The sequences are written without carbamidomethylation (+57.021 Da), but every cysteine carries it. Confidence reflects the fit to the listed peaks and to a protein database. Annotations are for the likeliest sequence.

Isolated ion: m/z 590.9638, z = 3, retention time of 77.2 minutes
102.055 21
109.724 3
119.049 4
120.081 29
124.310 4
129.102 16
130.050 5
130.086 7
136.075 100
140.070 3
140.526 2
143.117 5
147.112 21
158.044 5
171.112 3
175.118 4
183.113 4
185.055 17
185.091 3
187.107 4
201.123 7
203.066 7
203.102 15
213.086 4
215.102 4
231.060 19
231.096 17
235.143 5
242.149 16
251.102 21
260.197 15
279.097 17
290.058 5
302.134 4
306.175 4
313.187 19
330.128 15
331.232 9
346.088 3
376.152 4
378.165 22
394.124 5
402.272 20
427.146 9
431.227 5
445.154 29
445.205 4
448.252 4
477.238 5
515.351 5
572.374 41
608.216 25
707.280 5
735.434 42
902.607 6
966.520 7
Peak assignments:
147.112 → y1 +K
260.197 → y2 +L
331.232 → y3 +A
402.272 → y4 +A
515.351 → y5 +I
572.374 → y6 +G
735.434 → y7 +Y
231.060 → b2 +N(+0.98)D
330.128 → b3 +V
445.154 → b4 +D
608.216 → b5 +Y
707.280 → b6 +V
129.102 → y1-H2O
130.086 → y1-NH3
427.146 → b4-H2O
203.066 → a2
302.134 → a3
143.117 → internal GI-CO
171.112 → internal GI
183.113 → internal VT-H2O
187.107 → internal DV-CO
201.123 → internal VT
203.102 → internal TE-CO
213.086 → internal TE-H2O
215.102 → internal DV
231.096 → internal TE
242.149 → internal GIA
251.102 → internal DY-CO
279.097 → internal DY
313.187 → internal GIAA
378.165 → internal VDY
102.055 → imm E
136.075 → imm Y
Sequences that fit: {"N(+0.98)DVDYVVTEYGIAALK": 0.98}
Formula: C80H123N17O28
Calculated monoisotopic mass: 1769.8723 Da
Precursor mass error: -1.6 ppm
Share of listed intensity explained: 81%
Cleavages seen: 12 of 15
From protein: 4-hydroxybutyrate CoA-transferase (HMPREF9195_01873, A0AA87NTL5)
Location: 382-397

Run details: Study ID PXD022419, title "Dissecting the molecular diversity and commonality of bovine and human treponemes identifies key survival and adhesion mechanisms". The sample: material: cell pellet. Peptides were produced with trypsin as the protease. Mass spectrometer used: Q Exactive.